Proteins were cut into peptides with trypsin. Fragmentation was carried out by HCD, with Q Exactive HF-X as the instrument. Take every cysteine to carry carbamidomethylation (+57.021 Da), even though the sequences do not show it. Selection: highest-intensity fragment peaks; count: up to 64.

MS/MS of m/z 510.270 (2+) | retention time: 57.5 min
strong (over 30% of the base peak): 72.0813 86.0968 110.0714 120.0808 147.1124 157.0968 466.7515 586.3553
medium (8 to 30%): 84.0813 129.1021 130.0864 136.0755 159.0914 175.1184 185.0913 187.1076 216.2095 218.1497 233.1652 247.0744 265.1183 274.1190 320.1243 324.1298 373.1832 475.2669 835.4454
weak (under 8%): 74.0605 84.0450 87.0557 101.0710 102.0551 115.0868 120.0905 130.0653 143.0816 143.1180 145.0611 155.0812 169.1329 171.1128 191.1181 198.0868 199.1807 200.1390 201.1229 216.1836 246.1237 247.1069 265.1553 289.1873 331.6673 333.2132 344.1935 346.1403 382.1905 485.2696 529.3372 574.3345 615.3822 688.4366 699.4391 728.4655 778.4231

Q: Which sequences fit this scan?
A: SPGGFVWAAK
ID confidence: 99%

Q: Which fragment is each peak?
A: 72.0813 (imm V); 84.0813 (imm K-17); 120.0808 (imm F); 129.1021 (y1-18); 130.0864 (y1-17); 147.1124 (y1); 157.0968 (a2); 159.0914 (imm W); 185.0913 (b2); 200.1390 (y2-18); 201.1229 (y2-17); 218.1497 (y2); 289.1873 (y3); 466.7515 (y9^2+); 475.2669 (y4); 574.3345 (y5); 778.4231 (y7); 835.4454 (y8)

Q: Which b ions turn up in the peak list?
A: b2.

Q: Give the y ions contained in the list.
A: y1, y2, y3, y4, y5, y7, y8 and y9.